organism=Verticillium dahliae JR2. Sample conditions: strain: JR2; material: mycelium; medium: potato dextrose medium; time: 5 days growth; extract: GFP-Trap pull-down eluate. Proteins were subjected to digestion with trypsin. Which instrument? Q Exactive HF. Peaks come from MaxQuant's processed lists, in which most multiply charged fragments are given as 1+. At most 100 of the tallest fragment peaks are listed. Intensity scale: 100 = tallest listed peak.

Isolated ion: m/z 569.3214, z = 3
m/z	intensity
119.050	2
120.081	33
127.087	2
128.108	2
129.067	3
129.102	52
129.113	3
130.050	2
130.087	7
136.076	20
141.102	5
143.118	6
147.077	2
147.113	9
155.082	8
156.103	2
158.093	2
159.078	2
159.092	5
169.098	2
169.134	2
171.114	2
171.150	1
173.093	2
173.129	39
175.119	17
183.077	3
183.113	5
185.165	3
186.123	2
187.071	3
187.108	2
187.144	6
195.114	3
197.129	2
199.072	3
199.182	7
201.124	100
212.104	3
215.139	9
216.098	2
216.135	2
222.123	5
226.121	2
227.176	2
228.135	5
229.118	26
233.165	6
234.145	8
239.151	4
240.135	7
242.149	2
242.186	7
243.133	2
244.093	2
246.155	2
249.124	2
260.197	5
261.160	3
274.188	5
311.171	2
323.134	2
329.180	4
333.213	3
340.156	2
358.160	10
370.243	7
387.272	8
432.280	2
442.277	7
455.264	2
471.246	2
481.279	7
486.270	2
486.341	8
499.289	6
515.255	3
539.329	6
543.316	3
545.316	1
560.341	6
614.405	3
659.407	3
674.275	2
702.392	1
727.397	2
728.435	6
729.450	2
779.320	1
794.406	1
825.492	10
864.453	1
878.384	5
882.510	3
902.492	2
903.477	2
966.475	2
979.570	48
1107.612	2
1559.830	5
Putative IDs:
#1 DLELKQPGPNQVLVR (90%)
Elemental formula: C75H128N22O23; Calculated monoisotopic mass: 1704.9523 Da; Backbone bonds with an ion: 13 of 14; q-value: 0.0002; Protein's organism: Verticillium dahliae; Measured neutral mass: 1704.942 Da; Order not fixed by the main ion series: D1-L2
Fragment matches:
175.119  y1+ +R
274.188  y2+ +V
387.272  y3+ +L
486.341  y4+ +V
614.405  y5+ +Q
728.435  y6+ +N
825.492  y7+ +P
882.510  y8+ +G
979.570  y9+ +P
1107.612  y10+ +Q
229.118  b2+ +DL
358.160  b3+ +E
471.246  b4+ +L
727.397  b6+ +KQ
158.093  y1-NH3+
370.243  y3-NH3+
340.156  b3-H2O+
864.453  b8-NH3+
201.124  a2+
455.264  int NQVL
499.289  int ELKQ
129.113  Imm-R